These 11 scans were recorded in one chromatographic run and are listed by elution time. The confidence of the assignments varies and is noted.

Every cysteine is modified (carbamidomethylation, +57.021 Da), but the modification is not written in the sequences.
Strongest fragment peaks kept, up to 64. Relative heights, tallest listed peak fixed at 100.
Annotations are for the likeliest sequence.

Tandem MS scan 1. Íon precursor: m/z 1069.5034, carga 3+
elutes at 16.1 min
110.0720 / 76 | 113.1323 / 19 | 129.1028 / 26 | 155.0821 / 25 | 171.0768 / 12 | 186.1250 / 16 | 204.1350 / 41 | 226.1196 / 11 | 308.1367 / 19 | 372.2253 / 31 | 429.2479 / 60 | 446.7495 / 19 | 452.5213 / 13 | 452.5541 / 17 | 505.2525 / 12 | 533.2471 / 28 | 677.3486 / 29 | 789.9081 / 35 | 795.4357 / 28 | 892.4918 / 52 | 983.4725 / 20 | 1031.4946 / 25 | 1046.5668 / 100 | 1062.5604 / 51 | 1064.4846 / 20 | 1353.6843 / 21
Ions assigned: 110.0720 = immonium H; 129.1028 = y1-H2O+; 155.0821 = internal PG; 171.0768 = internal P(+15.99)G; 186.1250 = y2-H2O+; 204.1350 = y2+; 226.1196 = internal GAP; 308.1367 = internal P(+15.99)GH; 372.2253 = y4+; 429.2479 = y5+; 446.7495 = y10++; 533.2471 = internal PGAP(+15.99)GH; 677.3486 = y15++; 789.9081 = y18++; 795.4357 = y9+; 892.4918 = y10+; 1046.5668 = y12+; 1353.6843 = y15+
Candidate peptides:
* DGSP(+15.99)GGKGDRGENGSP(+15.99)GAPGAP(+15.99)GHPGPP(+15.99)GPVGPAGK, 15%
* DGSP(+15.99)GGKGDRGENGSP(+15.99)GAPGAPGHP(+15.99)GPP(+15.99)GPVGPAGK, 15%
* something unlisted, 70%
Localization is not certain.
Measured neutral mass: 3205.488 Da

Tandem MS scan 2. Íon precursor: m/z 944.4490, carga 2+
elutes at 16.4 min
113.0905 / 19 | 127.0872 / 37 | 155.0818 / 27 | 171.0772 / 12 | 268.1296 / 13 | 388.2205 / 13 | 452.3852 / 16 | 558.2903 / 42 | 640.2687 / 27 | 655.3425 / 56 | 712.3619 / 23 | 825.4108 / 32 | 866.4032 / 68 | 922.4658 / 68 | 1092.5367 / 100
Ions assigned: 127.0872 = internal GP-CO; 155.0818 = internal GP; 171.0772 = internal P(+15.99)G; 268.1296 = internal GPP(+15.99); 388.2205 = y4+; 558.2903 = y6+; 655.3425 = y7+; 712.3619 = y8+; 825.4108 = y9+; 866.4032 = y19++; 922.4658 = y10+; 1092.5367 = y12+
Candidate peptides:
* VGPP(+15.99)GSNGNP(+15.99)GPP(+15.99)GPP(+15.99)GPSGK, 35%
* something unlisted, 65%
Measured neutral mass: 1886.883 Da

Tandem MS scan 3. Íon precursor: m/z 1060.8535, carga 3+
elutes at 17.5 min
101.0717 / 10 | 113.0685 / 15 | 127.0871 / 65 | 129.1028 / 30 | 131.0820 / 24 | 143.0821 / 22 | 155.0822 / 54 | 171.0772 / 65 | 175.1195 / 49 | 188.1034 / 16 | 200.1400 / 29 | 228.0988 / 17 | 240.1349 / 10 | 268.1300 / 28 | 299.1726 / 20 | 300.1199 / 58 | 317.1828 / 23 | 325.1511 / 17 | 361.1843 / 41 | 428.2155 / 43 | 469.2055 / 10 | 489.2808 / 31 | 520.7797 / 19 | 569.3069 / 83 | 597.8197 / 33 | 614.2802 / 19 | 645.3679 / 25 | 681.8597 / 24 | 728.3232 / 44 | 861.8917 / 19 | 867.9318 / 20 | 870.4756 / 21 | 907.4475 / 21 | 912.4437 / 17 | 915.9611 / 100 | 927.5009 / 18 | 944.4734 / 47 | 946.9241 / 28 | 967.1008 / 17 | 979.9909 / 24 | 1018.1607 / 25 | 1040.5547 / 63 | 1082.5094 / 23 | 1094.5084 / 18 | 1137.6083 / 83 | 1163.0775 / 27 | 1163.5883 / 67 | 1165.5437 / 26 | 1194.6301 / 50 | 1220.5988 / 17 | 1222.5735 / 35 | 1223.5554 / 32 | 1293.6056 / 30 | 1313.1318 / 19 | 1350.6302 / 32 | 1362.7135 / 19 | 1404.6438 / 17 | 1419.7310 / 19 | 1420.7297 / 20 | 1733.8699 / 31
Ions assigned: 101.0717 = a2+; 127.0871 = internal GP-CO; 143.0821 = internal P(+15.99)G-CO; 155.0822 = internal GP; 171.0772 = internal P(+15.99)G; 175.1195 = y1+; 228.0988 = internal P(+15.99)GG; 268.1300 = internal GPP(+15.99); 300.1199 = internal P(+15.99)GE; 325.1511 = internal GGPP(+15.99); 361.1843 = y3+; 428.2155 = internal P(+15.99)GEK; 469.2055 = internal PP(+15.99)GGSG; 489.2808 = y4+; 520.7797 = y10++; 569.3069 = y11++; 597.8197 = y12++; 614.2802 = internal P(+15.99)GEKGE; 645.3679 = y6+; 681.8597 = y14++; 870.4756 = y8+; 907.4475 = y20-NH3++; 915.9611 = y20++; 927.5009 = y9+; 944.4734 = y21++; 979.9909 = y22++; 1018.1607 = y34+++; 1040.5547 = y10+; 1137.6083 = y11+; 1163.0775 = y26++; 1163.5883 = y26++ 13C; 1194.6301 = y12+; 1222.5735 = b14+; 1293.6056 = b15+; 1313.1318 = y30++; 1350.6302 = b16+; 1362.7135 = y14+; 1419.7310 = y15+; 1420.7297 = y15+ 13C; 1733.8699 = y19+
Candidate peptides:
* GAP(+15.99)GEKGEGGPP(+15.99)GVAGPP(+15.99)GGSGPAGPP(+15.99)GPQGVKGER, 35%
* something unlisted, 65%
Measured neutral mass: 3179.539 Da

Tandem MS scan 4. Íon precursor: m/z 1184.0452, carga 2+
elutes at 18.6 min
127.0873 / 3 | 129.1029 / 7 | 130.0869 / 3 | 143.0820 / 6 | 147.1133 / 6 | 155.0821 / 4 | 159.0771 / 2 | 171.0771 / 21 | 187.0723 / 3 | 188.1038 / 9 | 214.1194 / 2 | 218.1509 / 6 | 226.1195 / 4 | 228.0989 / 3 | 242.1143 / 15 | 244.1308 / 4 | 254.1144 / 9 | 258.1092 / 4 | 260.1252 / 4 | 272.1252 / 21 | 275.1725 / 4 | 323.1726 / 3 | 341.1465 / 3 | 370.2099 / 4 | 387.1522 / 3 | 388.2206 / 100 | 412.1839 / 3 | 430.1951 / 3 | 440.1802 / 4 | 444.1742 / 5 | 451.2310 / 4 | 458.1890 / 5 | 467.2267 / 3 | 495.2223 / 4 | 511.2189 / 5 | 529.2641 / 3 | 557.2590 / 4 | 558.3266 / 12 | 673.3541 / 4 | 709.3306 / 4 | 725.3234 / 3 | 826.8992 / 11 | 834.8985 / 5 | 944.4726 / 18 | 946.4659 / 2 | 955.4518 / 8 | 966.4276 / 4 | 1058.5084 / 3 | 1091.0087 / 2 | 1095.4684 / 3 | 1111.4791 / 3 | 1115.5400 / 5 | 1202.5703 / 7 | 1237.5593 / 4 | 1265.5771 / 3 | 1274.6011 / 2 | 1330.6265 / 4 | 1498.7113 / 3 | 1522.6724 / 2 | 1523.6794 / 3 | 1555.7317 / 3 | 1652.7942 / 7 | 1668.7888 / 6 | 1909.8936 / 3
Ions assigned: 127.0873 = internal PG-CO; 129.1029 = y1-H2O+; 130.0869 = y1-NH3+; 143.0820 = internal P(+15.99)G-CO; 147.1133 = y1+; 155.0821 = internal PG; 159.0771 = a2+; 171.0771 = internal P(+15.99)G; 187.0723 = b2+; 218.1509 = y2+; 226.1195 = internal GPA; 228.0989 = internal NP(+15.99); 242.1143 = internal PGS; 258.1092 = internal GSP(+15.99); 272.1252 = a3+; 275.1725 = y3+; 370.2099 = y4-H2O+; 387.1522 = internal P(+15.99)GTD; 388.2206 = y4+; 412.1839 = internal PGSP(+15.99)G; 430.1951 = a5+; 440.1802 = b5-H2O+; 444.1742 = internal P(+15.99)GTDG; 458.1890 = b5+; 467.2267 = internal P(+15.99)GPAGA; 557.2590 = internal P(+15.99)GTDGI; 558.3266 = y6+; 673.3541 = y7+; 834.8985 = y19++; 944.4726 = y10+; 955.4518 = y22++; 966.4276 = b11+; 1058.5084 = y11+; 1091.0087 = y25++; 1115.5400 = y12+; 1202.5703 = y13+; 1330.6265 = y15+; 1498.7113 = y17+; 1555.7317 = y18+; 1668.7888 = y19+; 1909.8936 = y22+
Candidate peptides:
* GEP(+15.99)GTPGSP(+15.99)GPAGASGNP(+15.99)GTDGIP(+15.99)GAK, 35%
* GEP(+15.99)GTP(+15.99)GSPGPAGASGNP(+15.99)GTDGIP(+15.99)GAK, 30%
* something unlisted, 35%
Localization is not certain.
Measured neutral mass: 2366.076 Da

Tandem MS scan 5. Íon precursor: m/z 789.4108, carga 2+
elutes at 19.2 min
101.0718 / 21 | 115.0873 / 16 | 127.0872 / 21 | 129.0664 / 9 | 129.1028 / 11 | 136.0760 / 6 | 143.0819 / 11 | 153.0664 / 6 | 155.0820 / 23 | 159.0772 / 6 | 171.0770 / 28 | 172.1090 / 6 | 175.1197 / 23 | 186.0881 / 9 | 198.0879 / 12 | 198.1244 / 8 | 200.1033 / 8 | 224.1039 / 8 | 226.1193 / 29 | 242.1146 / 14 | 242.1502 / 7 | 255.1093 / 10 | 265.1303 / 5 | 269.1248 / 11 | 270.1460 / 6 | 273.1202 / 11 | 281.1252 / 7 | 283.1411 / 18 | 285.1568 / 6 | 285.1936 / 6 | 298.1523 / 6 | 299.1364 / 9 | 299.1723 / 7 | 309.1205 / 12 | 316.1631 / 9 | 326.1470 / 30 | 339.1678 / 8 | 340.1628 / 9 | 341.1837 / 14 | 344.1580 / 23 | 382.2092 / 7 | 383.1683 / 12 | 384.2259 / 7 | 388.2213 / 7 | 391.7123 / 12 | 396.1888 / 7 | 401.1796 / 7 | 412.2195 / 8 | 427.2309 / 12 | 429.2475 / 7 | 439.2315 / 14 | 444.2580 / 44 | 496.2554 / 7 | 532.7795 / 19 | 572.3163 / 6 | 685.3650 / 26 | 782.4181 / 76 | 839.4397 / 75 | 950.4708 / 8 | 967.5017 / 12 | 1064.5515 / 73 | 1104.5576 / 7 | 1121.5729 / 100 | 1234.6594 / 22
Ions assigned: 101.0718 = immonium Q; 127.0872 = internal GP-CO; 129.0664 = internal AG; 143.0819 = internal P(+15.99)G-CO; 155.0820 = internal GP; 159.0772 = internal SA; 171.0770 = internal P(+15.99)G; 175.1197 = y1+; 186.0881 = internal QG; 198.0879 = b3-H2O+; 198.1244 = internal PQ-CO; 200.1033 = internal AGA; 226.1193 = internal PQ; 242.1146 = internal P(+15.99)GA; 242.1502 = internal GAL; 255.1093 = b4-H2O+; 270.1460 = internal P(+15.99)GV; 273.1202 = b4+; 283.1411 = internal GPQ; 299.1364 = internal GAP(+15.99)G; 299.1723 = internal GALG; 316.1631 = a5+; 326.1470 = b5-H2O+; 339.1678 = internal PP(+15.99)GA; 340.1628 = internal GPQG; 341.1837 = internal AP(+15.99)GV; 344.1580 = b5+; 396.1888 = internal QGPP(+15.99); 427.2309 = y4-NH3+; 439.2315 = b6-H2O+; 444.2580 = y4+; 496.2554 = b7-H2O+; 532.7795 = y11++; 572.3163 = y6+; 685.3650 = y7+; 782.4181 = y8+; 839.4397 = y9+; 950.4708 = y10-NH3+; 967.5017 = y10+; 1064.5515 = y11+; 1121.5729 = y12+; 1234.6594 = y13+
Candidate peptides:
* GSAGALGPQGPP(+15.99)GAP(+15.99)GVR, 75%
* something unlisted, 25%
Measured neutral mass: 1576.807 Da

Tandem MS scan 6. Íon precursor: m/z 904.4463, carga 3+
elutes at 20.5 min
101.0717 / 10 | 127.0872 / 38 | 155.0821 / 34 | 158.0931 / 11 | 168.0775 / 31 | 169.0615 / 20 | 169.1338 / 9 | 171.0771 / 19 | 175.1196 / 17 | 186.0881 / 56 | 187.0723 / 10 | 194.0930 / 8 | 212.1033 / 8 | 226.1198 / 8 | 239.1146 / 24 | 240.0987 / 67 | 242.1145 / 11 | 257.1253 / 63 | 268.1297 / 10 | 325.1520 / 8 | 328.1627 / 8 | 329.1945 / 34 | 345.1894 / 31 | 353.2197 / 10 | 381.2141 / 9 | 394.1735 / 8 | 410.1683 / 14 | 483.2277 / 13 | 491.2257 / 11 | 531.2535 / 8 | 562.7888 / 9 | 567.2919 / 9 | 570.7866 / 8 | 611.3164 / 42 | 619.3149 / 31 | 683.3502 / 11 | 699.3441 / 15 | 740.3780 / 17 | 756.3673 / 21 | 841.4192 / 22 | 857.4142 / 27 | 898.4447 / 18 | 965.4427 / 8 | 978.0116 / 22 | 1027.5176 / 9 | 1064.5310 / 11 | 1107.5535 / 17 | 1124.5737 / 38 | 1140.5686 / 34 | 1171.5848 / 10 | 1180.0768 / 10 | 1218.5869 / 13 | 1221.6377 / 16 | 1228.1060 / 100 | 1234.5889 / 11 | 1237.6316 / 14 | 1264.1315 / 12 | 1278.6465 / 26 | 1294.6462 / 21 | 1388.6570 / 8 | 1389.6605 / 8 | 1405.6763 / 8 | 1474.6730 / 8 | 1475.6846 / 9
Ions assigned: no assignments
Candidate peptides: no peptide assigned
Measured neutral mass: 2710.317 Da

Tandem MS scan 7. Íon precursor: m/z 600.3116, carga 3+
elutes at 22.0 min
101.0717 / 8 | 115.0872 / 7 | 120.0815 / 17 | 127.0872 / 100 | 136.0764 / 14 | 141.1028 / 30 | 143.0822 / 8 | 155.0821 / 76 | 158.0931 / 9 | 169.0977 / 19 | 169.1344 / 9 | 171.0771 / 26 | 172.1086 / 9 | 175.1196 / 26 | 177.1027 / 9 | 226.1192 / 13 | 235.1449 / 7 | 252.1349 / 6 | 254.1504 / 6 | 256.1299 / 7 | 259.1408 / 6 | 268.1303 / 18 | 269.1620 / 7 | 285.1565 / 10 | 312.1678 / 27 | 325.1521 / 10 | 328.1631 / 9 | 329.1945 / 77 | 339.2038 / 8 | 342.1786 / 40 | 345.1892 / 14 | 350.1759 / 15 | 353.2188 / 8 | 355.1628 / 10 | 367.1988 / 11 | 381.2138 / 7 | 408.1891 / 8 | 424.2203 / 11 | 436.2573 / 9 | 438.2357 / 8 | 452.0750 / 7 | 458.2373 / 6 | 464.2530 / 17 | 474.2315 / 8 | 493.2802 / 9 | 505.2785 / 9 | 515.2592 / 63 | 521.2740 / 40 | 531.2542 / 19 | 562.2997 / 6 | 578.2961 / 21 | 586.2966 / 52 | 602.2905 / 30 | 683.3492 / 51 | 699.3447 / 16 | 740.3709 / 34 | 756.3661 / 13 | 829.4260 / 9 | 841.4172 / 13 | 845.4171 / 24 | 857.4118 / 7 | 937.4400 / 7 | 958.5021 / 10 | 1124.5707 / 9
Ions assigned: 127.0872 = a2+; 141.1028 = internal PA-CO; 143.0822 = internal P(+15.99)G-CO; 155.0821 = b2+; 158.0931 = y1-NH3+; 169.0977 = internal PA; 171.0771 = internal P(+15.99)G; 175.1196 = y1+; 226.1192 = internal GPA; 254.1504 = internal GPV; 256.1299 = internal TGP; 268.1303 = b3+; 312.1678 = y3-NH3+; 325.1521 = b4+; 329.1945 = y3+; 342.1786 = y7++; 355.1628 = internal PAGE; 367.1988 = internal P(+15.99)GPV; 381.2138 = internal PP(+15.99)GL; 424.2203 = internal P(+15.99)GPVG; 458.2373 = y4+; 464.2530 = internal PP(+15.99)GPV; 493.2802 = a6+; 515.2592 = y5+; 521.2740 = b6+; 578.2961 = b7+; 586.2966 = y6+; 683.3492 = y7+; 740.3709 = y8+; 841.4172 = y9+; 845.4171 = b10+; 958.5021 = b11+; 1124.5707 = y12+
Candidate peptides:
* GPP(+15.99)GPVGPP(+15.99)GLTGPAGEPGR, 65%
* GP(+15.99)PGPVGPP(+15.99)GLTGPAGEPGR, 5%
* something unlisted, 30%
Localization is not certain.
Measured neutral mass: 1797.913 Da

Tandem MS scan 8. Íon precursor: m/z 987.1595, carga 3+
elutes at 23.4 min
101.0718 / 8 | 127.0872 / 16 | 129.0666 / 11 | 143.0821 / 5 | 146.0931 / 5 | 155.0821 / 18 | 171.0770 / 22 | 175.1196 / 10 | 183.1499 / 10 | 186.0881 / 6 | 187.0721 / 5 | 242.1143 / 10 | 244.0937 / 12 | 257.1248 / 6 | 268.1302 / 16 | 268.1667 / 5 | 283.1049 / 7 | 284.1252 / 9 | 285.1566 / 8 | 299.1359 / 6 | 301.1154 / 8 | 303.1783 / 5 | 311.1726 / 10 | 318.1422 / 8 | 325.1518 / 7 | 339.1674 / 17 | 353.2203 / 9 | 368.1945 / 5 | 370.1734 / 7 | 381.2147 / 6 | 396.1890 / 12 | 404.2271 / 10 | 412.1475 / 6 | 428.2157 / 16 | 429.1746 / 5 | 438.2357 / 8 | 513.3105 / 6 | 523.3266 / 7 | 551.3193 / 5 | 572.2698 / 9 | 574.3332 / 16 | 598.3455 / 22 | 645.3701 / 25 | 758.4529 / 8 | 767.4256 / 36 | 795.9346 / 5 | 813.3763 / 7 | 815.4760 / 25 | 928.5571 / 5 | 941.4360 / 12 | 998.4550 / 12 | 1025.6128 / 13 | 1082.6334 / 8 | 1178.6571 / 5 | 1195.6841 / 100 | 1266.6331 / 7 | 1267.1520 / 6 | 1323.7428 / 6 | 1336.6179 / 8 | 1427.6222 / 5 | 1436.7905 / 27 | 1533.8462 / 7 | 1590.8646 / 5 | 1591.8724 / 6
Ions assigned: 101.0718 = immonium Q; 127.0872 = internal GP-CO; 129.0666 = internal AG; 143.0821 = internal P(+15.99)G-CO; 155.0821 = internal GP; 171.0770 = internal P(+15.99)G; 175.1196 = y1+; 186.0881 = internal GQ; 187.0721 = internal DA; 242.1143 = internal QP(+15.99); 244.0937 = b3+; 257.1248 = internal AGQ; 268.1302 = internal GPP(+15.99); 268.1667 = internal GPL; 283.1049 = b4-H2O+; 299.1359 = internal GQP(+15.99); 301.1154 = b4+; 303.1783 = y3+; 325.1518 = internal GPP(+15.99)G; 339.1674 = internal PP(+15.99)GA; 370.1734 = internal AGQP(+15.99); 381.2147 = internal P(+15.99)GPL; 396.1890 = internal QGPP(+15.99); 404.2271 = y4+; 412.1475 = b5-NH3+; 428.2157 = internal P(+15.99)GEK; 429.1746 = b5+; 438.2357 = internal P(+15.99)GPLG; 513.3105 = y11++; 551.3193 = internal P(+15.99)GPLGI; 572.2698 = internal P(+15.99)GEKGS; 574.3332 = y6+; 598.3455 = y13++; 645.3701 = y7+; 758.4529 = y8+; 767.4256 = y17++; 795.9346 = y18++; 815.4760 = y9+; 928.5571 = y10+; 1025.6128 = y11+; 1082.6334 = y12+; 1178.6571 = y13-NH3+; 1195.6841 = y13+; 1323.7428 = y15+; 1436.7905 = y16+; 1533.8462 = y17+; 1590.8646 = y18+; 1591.8724 = y18+ 13C
Candidate peptides:
* GDAGQP(+15.99)GEKGSP(+15.99)GAQGPP(+15.99)GAP(+15.99)GPLGIAGITGAR, 40%
* something unlisted, 60%
Measured neutral mass: 2958.457 Da

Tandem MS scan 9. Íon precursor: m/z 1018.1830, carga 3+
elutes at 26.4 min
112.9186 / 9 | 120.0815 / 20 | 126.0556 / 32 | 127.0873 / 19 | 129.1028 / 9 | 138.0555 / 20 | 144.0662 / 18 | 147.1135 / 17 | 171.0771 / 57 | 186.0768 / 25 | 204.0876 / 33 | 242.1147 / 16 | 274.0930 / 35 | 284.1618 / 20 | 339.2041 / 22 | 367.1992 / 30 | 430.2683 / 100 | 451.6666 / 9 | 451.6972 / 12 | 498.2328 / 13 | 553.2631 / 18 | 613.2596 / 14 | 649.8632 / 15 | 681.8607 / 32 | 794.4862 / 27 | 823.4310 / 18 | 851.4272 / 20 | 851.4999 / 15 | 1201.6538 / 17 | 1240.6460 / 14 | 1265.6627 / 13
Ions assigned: 129.1028 = y1-H2O+; 147.1135 = y1+; 242.1147 = internal P(+15.99)GA; 284.1618 = b3+; 367.1992 = internal P(+15.99)GPV; 430.2683 = y4+; 498.2328 = internal P(+15.99)GAAGQ; 553.2631 = internal P(+15.99)GPVGE; 649.8632 = y14-CH4SO++; 681.8607 = y14++; 794.4862 = y8+; 823.4310 = a9+; 851.4272 = b9+; 851.4999 = y9+; 1265.6627 = y13+
Candidate peptides:
* GIP(+15.99)GPVGEQGLP(+15.99)GAAGQDGPP(+15.99)GPM(+15.99)GPPGLP(+15.99)GLK, 15%
* GIP(+15.99)GPVGEQGLP(+15.99)GAAGQDGPP(+15.99)GP(+15.99)MGPPGLP(+15.99)GLK, 15%
* something unlisted, 70%
Localization is not certain.
Measured neutral mass: 3051.527 Da

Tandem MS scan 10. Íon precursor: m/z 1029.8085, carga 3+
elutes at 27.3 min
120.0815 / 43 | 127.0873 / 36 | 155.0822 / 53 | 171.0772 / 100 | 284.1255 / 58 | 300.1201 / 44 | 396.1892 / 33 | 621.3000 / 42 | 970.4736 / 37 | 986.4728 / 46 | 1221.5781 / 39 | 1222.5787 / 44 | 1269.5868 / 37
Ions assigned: 120.0815 = immonium F; 127.0873 = a2+; 155.0822 = b2+; 171.0772 = internal GP(+15.99); 284.1255 = internal GEP; 300.1201 = internal P(+15.99)GE; 396.1892 = internal P(+15.99)GPQ; 621.3000 = b8+; 986.4728 = y10+; 1269.5868 = y13+
Candidate peptides:
* GPPGP(+15.99)AGAP(+15.99)GPQGFQGNP(+15.99)GEPGEP(+15.99)GVSGPM(+15.99)GPR, 10%
* GPP(+15.99)GPAGAP(+15.99)GP(+15.99)QGFQGNPGEPGEP(+15.99)GVSGPM(+15.99)GPR, 10%
* GPPGP(+15.99)AGAP(+15.99)GP(+15.99)QGFQGNPGEP(+15.99)GEP(+15.99)GVSGPMGPR, 10%
* something unlisted, 70%
Localization is not certain.
Measured neutral mass: 3086.404 Da

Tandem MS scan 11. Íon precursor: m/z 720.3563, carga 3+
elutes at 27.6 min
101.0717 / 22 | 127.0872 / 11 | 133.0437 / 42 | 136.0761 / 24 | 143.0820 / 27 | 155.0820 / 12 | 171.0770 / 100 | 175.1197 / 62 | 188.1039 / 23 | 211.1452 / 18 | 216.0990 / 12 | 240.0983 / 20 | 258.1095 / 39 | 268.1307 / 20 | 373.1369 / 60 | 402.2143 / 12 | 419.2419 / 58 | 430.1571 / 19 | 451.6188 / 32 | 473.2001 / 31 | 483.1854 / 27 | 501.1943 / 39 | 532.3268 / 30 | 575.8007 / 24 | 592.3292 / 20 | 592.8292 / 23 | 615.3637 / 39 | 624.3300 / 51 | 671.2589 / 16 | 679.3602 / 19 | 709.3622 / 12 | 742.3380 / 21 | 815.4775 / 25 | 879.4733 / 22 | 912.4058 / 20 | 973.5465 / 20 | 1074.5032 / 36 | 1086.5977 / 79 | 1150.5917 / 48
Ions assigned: 101.0717 = a2+; 175.1197 = y1+; 240.0983 = internal P(+15.99)GS-H2O; 258.1095 = internal P(+15.99)GS; 268.1307 = internal P(+15.99)GP; 373.1369 = internal P(+15.99)GSD; 402.2143 = y3-NH3+; 419.2419 = y3+; 430.1571 = internal P(+15.99)GSDG; 501.1943 = internal P(+15.99)GSDGA; 532.3268 = y4+; 575.8007 = y10++; 592.3292 = y11-CH4SO++; 592.8292 = y11-CH4SO++ 13C; 615.3637 = y5-CH4SO+; 624.3300 = y11++; 679.3602 = y5+; 709.3622 = y13++; 742.3380 = b9+; 815.4775 = y7-CH4SO+; 879.4733 = y7+; 912.4058 = b11+; 973.5465 = y9-CH4SO+; 1086.5977 = y10-CH4SO+; 1150.5917 = y10+
Candidate peptides:
* AGLP(+15.99)GSDGAP(+15.99)GPP(+15.99)GTSLM(+15.99)LPFR, 35%
* something unlisted, 65%
Measured neutral mass: 2158.047 Da

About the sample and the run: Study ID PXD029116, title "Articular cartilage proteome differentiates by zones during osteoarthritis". The sample derives from Homo sapiens. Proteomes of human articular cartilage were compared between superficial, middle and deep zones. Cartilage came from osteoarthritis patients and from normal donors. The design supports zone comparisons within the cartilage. Laser microdissection of cartilage zones, in situ trypsin digestion with RapiGest, label-free data-dependent LC-MS/MS on Q Exactive with Dionex Ultimate 3000 nanoLC. The sample: material: articular cartilage; extract: middle zone. Peptides were generated by digestion with trypsin. Acquisition was done on Q Exactive.